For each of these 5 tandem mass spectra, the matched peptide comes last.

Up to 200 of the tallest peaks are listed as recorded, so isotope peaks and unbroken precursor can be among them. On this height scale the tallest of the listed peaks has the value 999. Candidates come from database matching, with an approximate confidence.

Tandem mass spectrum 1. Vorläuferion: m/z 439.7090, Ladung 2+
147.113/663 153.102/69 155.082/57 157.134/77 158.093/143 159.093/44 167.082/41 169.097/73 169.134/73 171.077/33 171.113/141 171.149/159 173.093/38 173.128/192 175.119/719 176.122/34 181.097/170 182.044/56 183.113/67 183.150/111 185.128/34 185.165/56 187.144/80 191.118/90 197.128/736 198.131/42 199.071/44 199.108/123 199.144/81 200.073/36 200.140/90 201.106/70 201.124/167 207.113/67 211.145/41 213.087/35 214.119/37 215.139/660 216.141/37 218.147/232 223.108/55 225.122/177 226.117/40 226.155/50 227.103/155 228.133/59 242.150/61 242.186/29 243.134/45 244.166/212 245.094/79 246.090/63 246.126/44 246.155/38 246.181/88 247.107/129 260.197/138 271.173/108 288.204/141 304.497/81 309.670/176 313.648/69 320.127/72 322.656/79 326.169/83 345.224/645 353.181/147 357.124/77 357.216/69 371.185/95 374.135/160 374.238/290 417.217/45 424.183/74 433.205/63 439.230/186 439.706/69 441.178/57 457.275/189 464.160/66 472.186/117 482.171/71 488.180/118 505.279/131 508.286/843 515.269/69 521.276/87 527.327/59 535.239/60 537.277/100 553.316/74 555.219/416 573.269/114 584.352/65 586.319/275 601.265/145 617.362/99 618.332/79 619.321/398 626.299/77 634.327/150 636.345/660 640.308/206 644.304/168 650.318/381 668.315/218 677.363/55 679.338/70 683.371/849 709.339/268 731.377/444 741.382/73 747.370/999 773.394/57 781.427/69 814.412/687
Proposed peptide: M[Oxidation]PEMNIK (0.85)
Modified residues: oxidation on M1 | Chemical formula: C36H63N9O12S2 | Precursor error: -0.4 ppm | Bond coverage: 6 of 6 | Protein match: Neuroblast differentiation-associated protein AHNAK (AHNAK, Q09666) | Taxon: Homo sapiens | Stretches of unproven order: none
Annotation:
147.113: y1
181.097: b2-CH4SO
242.186: y2-H2O
245.094: b2
260.197: y2
357.216: y3-NH3
374.135: b3
374.238: y3
439.706: prec++
441.178: b4-CH4SO
505.279: y4
555.219: b5-CH4SO
634.327: y5
731.377: y6

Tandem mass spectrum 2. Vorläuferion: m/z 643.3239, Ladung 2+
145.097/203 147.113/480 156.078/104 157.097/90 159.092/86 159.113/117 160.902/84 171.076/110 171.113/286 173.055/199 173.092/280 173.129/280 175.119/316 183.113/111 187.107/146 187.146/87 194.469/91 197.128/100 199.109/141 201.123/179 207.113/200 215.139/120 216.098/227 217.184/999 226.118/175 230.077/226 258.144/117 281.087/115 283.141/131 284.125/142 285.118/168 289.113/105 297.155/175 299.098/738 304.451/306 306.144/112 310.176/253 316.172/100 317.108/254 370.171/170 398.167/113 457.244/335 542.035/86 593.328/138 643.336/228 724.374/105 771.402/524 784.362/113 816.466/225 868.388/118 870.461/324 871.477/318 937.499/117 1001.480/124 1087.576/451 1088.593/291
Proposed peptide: DGGSVVGASVFYK (0.99)
Modified residues: none | Chemical formula: C58H88N14O19 | Precursor error: -1.4 ppm | Bond coverage: 8 of 12 | Protein match: C-Jun-amino-terminal kinase-interacting protein 4 (SPAG9, O60271) | Protein positions: 702-714 | Taxon: Homo sapiens | Stretches of unproven order: D1-G2, G7-V10
Annotation:
147.113: y1
173.055: b2
216.098: internal GAS
230.077: b3
258.144: internal ASV
289.113: a4
299.098: b4-H2O
310.176: y2
317.108: b4
398.167: b5-H2O
457.244: y3
771.402: y7
870.461: y8

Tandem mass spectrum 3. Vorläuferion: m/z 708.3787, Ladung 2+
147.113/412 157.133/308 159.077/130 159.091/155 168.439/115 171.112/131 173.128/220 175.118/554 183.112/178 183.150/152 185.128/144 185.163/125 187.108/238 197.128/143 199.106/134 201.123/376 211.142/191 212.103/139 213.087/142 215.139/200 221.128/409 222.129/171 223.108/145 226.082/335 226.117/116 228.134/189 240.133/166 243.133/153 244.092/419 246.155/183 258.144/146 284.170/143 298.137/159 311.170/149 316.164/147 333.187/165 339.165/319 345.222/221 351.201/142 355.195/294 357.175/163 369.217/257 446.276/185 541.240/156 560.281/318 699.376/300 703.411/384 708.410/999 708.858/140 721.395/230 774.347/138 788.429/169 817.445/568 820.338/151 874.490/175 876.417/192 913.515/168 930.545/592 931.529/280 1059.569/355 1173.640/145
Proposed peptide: ENLELNGSILSAR (0.99)
Modified residues: none | Chemical formula: C59H102N18O22 | Precursor error: +0.9 ppm | Bond coverage: 9 of 12 | Protein match: Isoform 3 of Protein regulator of cytokinesis 1 (PRC1, O43663-3) | Protein positions: 506-518 | Taxon: Homo sapiens | Stretches of unproven order: E1-N2, G7-I9
Annotation:
175.118: y1
226.082: b2-H2O
240.133: internal GSI-H2O
244.092: b2
246.155: y2
258.144: internal GSI
316.164: y3-NH3
333.187: y3
339.165: b3-H2O
357.175: b3
446.276: y4
699.376: prec-H2O++
703.411: y7
817.445: y8
913.515: y9-NH3
930.545: y9
1059.569: y10

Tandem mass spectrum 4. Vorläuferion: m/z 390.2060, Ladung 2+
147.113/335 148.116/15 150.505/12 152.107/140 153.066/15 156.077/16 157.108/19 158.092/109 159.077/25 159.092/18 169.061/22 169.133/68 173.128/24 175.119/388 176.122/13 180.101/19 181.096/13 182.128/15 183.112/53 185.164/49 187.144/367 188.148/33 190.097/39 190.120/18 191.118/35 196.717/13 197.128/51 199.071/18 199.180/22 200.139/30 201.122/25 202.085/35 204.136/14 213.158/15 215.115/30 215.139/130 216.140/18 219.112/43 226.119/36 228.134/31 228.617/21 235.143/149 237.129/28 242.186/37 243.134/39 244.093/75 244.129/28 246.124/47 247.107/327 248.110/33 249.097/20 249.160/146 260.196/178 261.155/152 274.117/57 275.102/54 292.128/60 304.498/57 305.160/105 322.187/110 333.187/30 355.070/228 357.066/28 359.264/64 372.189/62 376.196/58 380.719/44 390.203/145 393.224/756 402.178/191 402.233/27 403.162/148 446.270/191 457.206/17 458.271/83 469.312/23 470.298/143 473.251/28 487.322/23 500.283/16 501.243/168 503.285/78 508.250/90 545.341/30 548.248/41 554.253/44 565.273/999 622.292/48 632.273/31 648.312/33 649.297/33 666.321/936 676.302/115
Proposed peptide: LTGDAFR (0.99)
Modified residues: none | Chemical formula: C34H54N10O11 | Precursor error: +0.1 ppm | Bond coverage: 6 of 6 | Protein match: Thioredoxin domain-containing protein 12 (TXNDC12, O95881) | Protein positions: 158-164 | Taxon: Homo sapiens | Stretches of unproven order: none
Annotation:
157.108: y1-H2O
158.092: y1-NH3
159.077: internal TG
175.119: y1
176.122: y1 iso1
187.144: a2
188.148: a2 iso1
191.118: internal AF-CO
197.128: b2-H2O
215.139: b2
216.140: b2 iso1
219.112: internal AF
244.093: internal GDA
305.160: y2-NH3
322.187: y2
376.196: y3-NH3
390.203: prec++
393.224: y3
508.250: y4
548.248: y5-NH3
565.273: y5
648.312: y6-H2O
649.297: y6-NH3
666.321: y6

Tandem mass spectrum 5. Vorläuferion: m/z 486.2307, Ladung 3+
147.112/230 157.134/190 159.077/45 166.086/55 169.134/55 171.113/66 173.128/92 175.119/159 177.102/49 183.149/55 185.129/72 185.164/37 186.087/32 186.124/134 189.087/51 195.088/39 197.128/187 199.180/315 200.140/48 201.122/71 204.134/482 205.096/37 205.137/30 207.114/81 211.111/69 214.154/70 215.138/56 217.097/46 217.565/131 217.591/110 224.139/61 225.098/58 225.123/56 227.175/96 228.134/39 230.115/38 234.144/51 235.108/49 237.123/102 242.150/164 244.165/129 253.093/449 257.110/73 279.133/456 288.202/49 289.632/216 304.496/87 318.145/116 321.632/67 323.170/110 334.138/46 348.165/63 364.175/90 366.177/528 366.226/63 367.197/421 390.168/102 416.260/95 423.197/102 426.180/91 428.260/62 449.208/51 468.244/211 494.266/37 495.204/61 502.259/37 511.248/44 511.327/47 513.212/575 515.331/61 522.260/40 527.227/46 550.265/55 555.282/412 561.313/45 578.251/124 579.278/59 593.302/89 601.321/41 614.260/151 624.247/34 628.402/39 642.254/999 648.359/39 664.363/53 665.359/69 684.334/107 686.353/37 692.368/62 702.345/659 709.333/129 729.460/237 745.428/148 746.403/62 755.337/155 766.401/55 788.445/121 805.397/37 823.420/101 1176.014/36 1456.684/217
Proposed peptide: DHIM[Oxidation]EIFSTYGK (0.99)
Modified residues: oxidation on M4 | Chemical formula: C65H97N15O21S | Precursor error: -0.1 ppm | Bond coverage: 10 of 11 | Protein match: RNA-binding protein with serine-rich domain 1 (RNPS1, Q15287) | Protein positions: 175-186 | Taxon: Homo sapiens | Stretches of unproven order: D1-H2
Annotation:
147.112: y1
186.124: y2-H2O
189.087: internal ST
204.134: y2
205.137: y2 iso1
207.114: internal FS-CO
217.097: internal FS-H2O
225.098: a2
235.108: internal FS
253.093: b2
257.110: b4++
321.632: b5++
348.165: b3-H2O
366.177: b3
367.197: y3
390.168: internal IM[Oxidation]E
468.244: y4
495.204: b4-H2O
513.212: b4
527.227: internal HIM[Oxidation]E
555.282: y5
614.260: a5
624.247: b5-H2O
642.254: b5
684.334: y6-H2O
702.345: y6
755.337: b6
1456.684: prec

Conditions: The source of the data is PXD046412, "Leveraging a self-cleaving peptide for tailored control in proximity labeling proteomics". Organism(s): Homo sapiens. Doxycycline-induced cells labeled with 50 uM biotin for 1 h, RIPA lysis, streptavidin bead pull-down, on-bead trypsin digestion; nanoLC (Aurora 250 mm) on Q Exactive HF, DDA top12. Digestion: trypsin. Mass spectrometer: Q Exactive HF. Note that fragments of known charge are reported as if singly charged.